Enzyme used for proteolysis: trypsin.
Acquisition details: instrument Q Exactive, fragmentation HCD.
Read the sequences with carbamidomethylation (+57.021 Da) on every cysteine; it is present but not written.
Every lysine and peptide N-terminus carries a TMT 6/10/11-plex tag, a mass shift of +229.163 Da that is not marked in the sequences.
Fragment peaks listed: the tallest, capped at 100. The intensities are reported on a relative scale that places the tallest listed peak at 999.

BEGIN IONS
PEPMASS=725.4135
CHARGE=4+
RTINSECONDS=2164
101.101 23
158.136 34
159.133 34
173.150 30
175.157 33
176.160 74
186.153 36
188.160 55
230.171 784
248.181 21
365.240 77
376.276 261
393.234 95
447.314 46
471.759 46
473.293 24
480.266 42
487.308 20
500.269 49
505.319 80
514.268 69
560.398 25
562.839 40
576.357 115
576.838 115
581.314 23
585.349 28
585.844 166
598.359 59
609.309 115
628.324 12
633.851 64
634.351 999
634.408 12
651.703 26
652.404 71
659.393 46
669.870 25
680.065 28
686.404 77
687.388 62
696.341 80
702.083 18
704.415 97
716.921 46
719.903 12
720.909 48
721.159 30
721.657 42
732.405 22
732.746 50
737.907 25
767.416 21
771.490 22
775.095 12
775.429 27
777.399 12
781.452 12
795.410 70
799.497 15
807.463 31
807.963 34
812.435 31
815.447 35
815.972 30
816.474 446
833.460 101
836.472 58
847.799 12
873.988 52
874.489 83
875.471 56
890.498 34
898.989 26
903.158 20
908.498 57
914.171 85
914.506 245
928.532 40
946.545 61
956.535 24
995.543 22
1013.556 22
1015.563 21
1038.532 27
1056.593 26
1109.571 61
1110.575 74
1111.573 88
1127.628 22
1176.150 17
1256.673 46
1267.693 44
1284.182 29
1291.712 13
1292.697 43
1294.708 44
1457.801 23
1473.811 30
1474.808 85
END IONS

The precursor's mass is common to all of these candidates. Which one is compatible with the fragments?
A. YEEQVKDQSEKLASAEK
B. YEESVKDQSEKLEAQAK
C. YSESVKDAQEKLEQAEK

C (YSESVKDAQEKLEQAEK). b and y ions that find a matching peak: 5 for A, 4 for B and 23 for C.

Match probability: 99%
Peak assignments: whole tag 230.171, a1 365.240, y1 376.276, b1 393.234, int. KD 473.293, b2 480.266, y2-H2O 487.308, y2 505.319, y3 576.357, b6(2+) 576.838, a3 581.314, b3 609.309, b7(2+) 634.351, b11(3+) 651.703, y7(2+) 652.404, int. SVKD 659.393, b8(2+) 669.870, y4-H2O 686.404, y4-NH3 687.388, b4 696.341, y12(3+) 702.083, y4 704.415, y8(2+) 716.921, precursor-H2O(4+) 720.909, precursor-NH3(4+) 721.159, b13(3+) 732.405, b13(3+) isotope 732.746, a5 767.416, b14(3+) 775.095, b14(3+) isotope 775.429, b5-H2O 777.399, b5 795.410, y10-H2O(2+) 807.463, y10-NH3(2+) 807.963, y5-H2O 815.447, y10(2+) 816.474, y5 833.460, y11(2+) 873.988, y11(2+) isotope 874.489, y6-H2O 928.532, y6 946.545, b7 1267.693